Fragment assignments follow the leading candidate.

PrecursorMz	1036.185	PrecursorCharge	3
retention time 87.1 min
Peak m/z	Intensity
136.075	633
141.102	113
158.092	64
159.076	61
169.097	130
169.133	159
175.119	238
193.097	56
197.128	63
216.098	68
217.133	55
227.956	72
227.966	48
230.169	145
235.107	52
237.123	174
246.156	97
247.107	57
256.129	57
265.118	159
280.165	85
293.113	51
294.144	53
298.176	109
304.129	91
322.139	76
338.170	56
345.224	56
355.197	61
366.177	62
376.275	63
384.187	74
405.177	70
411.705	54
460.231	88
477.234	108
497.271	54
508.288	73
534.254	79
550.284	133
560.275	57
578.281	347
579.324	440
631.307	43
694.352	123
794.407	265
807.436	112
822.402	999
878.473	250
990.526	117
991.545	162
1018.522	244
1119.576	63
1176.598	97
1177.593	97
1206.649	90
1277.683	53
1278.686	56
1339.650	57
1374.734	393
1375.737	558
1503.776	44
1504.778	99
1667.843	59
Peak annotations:
* 175.119 = y(1) +R
* 246.156 = y(2) +A
* 345.224 = y(3) +V
* 508.288 = y(4) +Y
* 579.324 = y(5) +A
* 694.352 = y(6) +D
* 807.436 = y(7) +L
* 878.473 = y(8) +A
* 1206.649 = y(11) +SQL
* 1277.683 = y(12) +A
* 1374.734 = y(13) +P
* 1503.776 = y(14) +E
* 477.234 = b(2) +[TMT6plex]-SC[Carbamidomethyl]
* 578.281 = b(3) +T
* 822.402 = b(5) +PF
* 1018.522 = b(7) +PV
* 1119.576 = b(8) +T
* 1176.598 = b(9) +G
* 1339.650 = b(10) +Y
* 158.092 = y(1)-NH3
* 560.275 = b(3)-H2O
* 550.284 = a(3)
* 794.407 = a(5)
* 990.526 = a(7)
* 141.102 = PA-CO internal
* 159.076 = TG internal
* 169.097 = PA internal
* 169.133 = PV-CO internal
* 197.128 = PV internal
* 216.098 = SQ internal
* 235.107 = AY internal
* 237.123 = YT-CO internal
* 247.107 = YT-H2O internal
* 256.129 = PAS internal
* 265.118 = YT internal
* 280.165 = PVT-H2O internal
* 293.113 = YE internal
* 298.176 = PVT internal
* 304.129 = TGY-H2O internal
* 322.139 = TGY internal
* 355.197 = PVTG internal
* 384.187 = PASQ internal
* 497.271 = PASQL internal
* 136.075 = Imm-Y
* 230.169 = tag ion
* 1177.593 = b(9) isotope
* 1278.686 = y(12) isotope
* 1375.737 = y(13) isotope
Best match: [TMT6plex]-SC[Carbamidomethyl]TPFPVTGYTYEPASQLALDAYVAR
Confidence in the match: near certain, 99%
Elemental formula: C138[13C]4H213N32[15N]O43S | Monoisotopic mass: 3105.5320 Da | Species: Drosophila melanogaster

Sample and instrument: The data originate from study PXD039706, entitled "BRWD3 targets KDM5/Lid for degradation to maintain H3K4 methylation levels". Sample source (organism): Drosophila melanogaster. Conditions of this sample: material: embryos; time: 18-24 h after egg laying; extract: anti-HA immunoprecipitation; mixed conditions: BRWD3-HA IP and Oregon-R control IP, 3 replicates each. The enzyme used for digestion was trypsin. Spectra were recorded on Orbitrap Fusion using HCD fragmentation.